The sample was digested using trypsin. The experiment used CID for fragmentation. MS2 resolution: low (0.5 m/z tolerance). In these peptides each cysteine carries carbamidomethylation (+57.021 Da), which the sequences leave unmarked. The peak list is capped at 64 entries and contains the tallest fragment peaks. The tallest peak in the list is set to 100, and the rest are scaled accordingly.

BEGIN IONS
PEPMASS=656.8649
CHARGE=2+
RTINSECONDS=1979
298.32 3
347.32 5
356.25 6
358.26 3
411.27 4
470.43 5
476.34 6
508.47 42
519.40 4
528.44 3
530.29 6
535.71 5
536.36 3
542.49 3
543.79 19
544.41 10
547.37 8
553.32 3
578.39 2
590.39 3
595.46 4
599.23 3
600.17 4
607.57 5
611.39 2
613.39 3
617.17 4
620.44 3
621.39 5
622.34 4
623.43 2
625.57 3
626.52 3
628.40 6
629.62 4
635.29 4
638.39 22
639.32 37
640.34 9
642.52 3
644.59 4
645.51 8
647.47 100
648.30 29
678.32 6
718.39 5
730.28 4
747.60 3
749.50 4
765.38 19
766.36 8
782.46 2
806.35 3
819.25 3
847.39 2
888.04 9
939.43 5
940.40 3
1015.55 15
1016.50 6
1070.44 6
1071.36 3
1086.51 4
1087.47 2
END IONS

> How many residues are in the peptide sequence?
Length: 14 residues.

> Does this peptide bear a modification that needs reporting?
No, there is none to report.

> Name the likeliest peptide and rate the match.
LLAPAEAGAGSSLR - 99%

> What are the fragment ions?
mz,ion
647.47,y7
508.47,y11^2
648.30,y7 isotope
638.39,a7
543.79,y12^2
1015.55,y11
1016.50,y11 isotope
718.39,y8
1086.51,y12
519.40,y5
595.46,b6
298.32,b3
358.26,y3-NH3
590.39,y6
1087.47,y12 isotope
847.39,y9

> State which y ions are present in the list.
y5, y6, y7, y8, y9, y11 and y12.

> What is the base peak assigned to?
The peak at m/z 647.47 is assigned to y7, which represents the last 7 residues (GAGSSLR), charge 1+.

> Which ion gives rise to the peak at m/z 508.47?
The ion y11^2 accounts for m/z 508.47: the last 11 residues (PAEAGAGSSLR), charge 2+.

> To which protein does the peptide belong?
Uncharacterized protein (CHLRE_07g354600v5, A0A2K3DLI6), residues 4095 to 4108.